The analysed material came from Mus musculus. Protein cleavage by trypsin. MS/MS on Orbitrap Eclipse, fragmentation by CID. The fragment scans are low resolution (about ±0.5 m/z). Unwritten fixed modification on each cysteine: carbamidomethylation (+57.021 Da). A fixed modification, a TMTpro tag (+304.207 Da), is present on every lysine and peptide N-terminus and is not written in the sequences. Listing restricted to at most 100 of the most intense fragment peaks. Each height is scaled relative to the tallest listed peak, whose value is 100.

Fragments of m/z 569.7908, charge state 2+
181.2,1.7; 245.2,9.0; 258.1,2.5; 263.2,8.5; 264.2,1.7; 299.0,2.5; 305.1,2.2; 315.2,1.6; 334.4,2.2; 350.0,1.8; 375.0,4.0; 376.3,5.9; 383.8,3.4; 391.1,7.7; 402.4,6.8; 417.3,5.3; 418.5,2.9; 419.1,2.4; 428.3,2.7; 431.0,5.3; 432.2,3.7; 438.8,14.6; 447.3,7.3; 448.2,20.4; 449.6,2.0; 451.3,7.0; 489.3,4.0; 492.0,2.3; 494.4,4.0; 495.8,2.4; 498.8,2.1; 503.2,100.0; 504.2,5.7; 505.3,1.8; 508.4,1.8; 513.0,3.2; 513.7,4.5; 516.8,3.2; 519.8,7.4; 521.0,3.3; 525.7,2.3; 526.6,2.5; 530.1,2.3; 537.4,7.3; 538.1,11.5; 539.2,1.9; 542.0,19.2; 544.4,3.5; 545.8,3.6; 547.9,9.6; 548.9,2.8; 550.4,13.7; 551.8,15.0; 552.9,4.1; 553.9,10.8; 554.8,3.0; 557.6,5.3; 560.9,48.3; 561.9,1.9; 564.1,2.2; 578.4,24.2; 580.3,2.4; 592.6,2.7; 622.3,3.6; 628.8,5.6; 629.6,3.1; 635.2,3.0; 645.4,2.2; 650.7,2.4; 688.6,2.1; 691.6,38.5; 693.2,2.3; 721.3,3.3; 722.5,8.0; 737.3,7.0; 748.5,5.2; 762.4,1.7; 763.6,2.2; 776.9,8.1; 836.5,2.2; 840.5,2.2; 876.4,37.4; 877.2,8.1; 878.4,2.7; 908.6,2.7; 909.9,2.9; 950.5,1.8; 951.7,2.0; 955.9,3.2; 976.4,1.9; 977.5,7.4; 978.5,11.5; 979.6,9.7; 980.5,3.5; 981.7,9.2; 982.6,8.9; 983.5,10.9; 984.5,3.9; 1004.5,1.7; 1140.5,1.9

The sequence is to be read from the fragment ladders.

The neutral mass of the precursor (m/z 569.7908, 2+) is 1137.567 Da.

Starting from water plus a proton (19.018), the y series reads from the C-terminus:
y2 263.2: +244.2 = tentatively D + E, or F + P, or L/I + M, or M(+15.99) + P, order unknown
y3 391.1: +127.9 = Q
y4 448.2: +57.1 = G
From: last y ion; to: whole peptide (MH+); difference: 690.4 = a gap (residues unknown)

In the b series, reading runs from the N-terminus and begins at a proton (1.007):
b1 376.3: +375.3 = A with the terminal +304.21
b2 447.3: +71.0 = A
b3 578.4: +131.1 = M
b4 691.6: +113.2 = L/I
b5 748.5: +56.9 = G
b6 876.4: +127.9 = Q
From the end of the b ladder to the whole peptide (MH+, less water): 244.2 = tentatively D + E, or F + P, or L/I + M, or M(+15.99) + P, order unknown

Putting the steps together: AAMLGQ[gap 244.2]. This is not a full sequence. Each L may be isoleucine.

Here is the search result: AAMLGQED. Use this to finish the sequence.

ED weighs 244.070, for the gap of 244.2.
The peptide's calculated mass is 1137.566 Da.

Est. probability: 99%
Peak assignments:
- y_2, 263.2
- b_1, 376.3
- y_3, 391.1
- b_2, 447.3
- y_4, 448.2
- a_3, 550.4
- precursor-18^2, 560.9
- b_3, 578.4
- b_4, 691.6
- b_5, 748.5
- b_6, 876.4